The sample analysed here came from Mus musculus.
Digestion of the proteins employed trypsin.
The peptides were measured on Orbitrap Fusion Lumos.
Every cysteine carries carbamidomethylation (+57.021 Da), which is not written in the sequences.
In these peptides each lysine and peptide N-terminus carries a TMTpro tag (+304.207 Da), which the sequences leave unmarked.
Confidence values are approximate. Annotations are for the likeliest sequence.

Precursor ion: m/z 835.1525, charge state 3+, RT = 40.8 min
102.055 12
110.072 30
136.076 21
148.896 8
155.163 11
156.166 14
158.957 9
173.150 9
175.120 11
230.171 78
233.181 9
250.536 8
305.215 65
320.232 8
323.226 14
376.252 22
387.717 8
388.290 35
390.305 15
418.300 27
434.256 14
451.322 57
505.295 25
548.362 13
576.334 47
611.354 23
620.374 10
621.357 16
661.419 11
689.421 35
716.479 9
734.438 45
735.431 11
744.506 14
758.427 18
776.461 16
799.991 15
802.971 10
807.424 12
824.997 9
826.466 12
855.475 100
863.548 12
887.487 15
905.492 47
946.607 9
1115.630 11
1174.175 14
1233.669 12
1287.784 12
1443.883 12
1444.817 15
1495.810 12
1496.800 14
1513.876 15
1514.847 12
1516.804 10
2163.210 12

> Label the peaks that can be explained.
451.322: y1 +K; 611.354: y2 +C; 758.427: y3 +F; 855.475: y4 +P; 1287.784: y5 +K; 799.991: y8 2+ +PLT; 376.252: b1 +A; 505.295: b2 +E; 576.334: b3 +A; 689.421: b4 +L; 776.461: b5 +S; 905.492: b6 +E; 1115.630: b8 +PL; 824.997: b10 2+ +TK; 887.487: b6-H2O; 661.419: a4; 102.055: immonium E; 305.215: whole tag

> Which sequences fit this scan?
1) AEALSEPLTKPFCK [0.99]

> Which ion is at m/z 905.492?
Peak at m/z 905.492, assigned b6: the first 6 residues (AEALSE), charge 1+.

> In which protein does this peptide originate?
Calpain-7 (Capn7, Q9R1S8), residues 147 to 160.

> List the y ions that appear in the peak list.
y1, y2, y3, y4, y5 and y8.